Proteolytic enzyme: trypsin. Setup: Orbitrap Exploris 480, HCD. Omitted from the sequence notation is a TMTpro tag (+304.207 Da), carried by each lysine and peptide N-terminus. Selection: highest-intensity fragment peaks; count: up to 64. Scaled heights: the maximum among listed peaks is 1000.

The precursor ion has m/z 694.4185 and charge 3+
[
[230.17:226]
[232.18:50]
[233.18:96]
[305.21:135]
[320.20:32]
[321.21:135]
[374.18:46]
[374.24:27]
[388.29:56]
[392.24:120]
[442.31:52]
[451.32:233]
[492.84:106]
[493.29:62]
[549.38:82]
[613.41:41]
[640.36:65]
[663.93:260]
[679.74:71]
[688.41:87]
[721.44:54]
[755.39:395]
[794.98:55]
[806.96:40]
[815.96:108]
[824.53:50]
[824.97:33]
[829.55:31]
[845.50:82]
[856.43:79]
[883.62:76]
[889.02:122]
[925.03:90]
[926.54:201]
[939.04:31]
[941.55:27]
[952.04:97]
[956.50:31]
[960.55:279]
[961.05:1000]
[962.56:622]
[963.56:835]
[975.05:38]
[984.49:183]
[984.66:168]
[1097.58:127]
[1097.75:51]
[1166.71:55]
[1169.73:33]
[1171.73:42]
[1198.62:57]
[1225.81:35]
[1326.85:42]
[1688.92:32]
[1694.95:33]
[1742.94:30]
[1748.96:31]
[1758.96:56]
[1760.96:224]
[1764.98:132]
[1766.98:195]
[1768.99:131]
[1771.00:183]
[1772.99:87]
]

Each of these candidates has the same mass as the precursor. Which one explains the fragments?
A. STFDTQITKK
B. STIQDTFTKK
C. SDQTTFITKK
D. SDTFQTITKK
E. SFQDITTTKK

A, i.e. STFDTQITKK.

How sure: 99%
Labelled peaks:
451.32  y1
883.62  y2
442.31  y2^2
984.66  y3
492.84  y3^2
1097.75  y4
549.38  y4^2
1225.81  y5
613.41  y5^2
1326.85  y6
663.93  y6^2
721.44  y7^2
794.98  y8^2
845.50  y9^2
392.24  b1
493.29  b2
640.36  b3
755.39  b4
856.43  b5
984.49  b6
1097.58  b7
1198.62  b8
815.96  b9^2
806.96  b9-H2O^2
956.50  a6
688.41  precursor-H2O^3
305.21  tag ion